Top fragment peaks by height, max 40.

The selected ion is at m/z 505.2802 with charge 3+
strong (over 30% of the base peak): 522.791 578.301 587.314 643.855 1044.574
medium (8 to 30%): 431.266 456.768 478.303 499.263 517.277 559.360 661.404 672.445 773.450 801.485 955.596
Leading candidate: NILEDQELKNAVK
Estimated confidence: 99%
Other candidates: none in contention
Intensity explained: 78% | Bonds covered: 7 of 12 | Order not fixed by the main ion series: N1-I2, D5-Q6, N10-K13
Labelled peaks:
* 431.266 = y4
* 456.768 = y8-NH3 2+
* 522.791 = y9 2+
* 559.360 = y5
* 578.301 = y10-H2O 2+
* 587.314 = y10 2+
* 643.855 = y11 2+
* 672.445 = y6
* 801.485 = y7
* 1044.574 = y9

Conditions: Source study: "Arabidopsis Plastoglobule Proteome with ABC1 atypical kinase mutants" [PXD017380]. Species: Arabidopsis thaliana. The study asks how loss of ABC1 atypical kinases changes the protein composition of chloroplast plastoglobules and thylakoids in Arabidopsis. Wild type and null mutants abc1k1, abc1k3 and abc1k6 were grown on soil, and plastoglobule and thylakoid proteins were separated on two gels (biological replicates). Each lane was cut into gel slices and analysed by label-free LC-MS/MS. Conditions of this sample: strain: Col-0; time: 2.5 weeks growth; medium: soil, 16 hour photoperiod. Proteolytic enzyme: trypsin. The mass spectrometer was Q Exactive.